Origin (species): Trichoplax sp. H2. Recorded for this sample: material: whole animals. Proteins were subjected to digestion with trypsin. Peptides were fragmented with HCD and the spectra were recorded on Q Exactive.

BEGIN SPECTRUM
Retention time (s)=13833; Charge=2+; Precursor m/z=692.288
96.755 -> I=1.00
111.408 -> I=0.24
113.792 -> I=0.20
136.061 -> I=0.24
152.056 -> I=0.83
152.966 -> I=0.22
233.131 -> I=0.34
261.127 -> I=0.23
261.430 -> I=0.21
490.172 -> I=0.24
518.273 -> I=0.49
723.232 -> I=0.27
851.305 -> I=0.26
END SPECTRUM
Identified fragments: {"518.273": "y4", "261.127": "b2 +M[Oxidation]L", "233.131": "a2"}
Assignment: M[Oxidation]LC[Carbamidomethyl]NDDTPM[Oxidation]VR (0.60)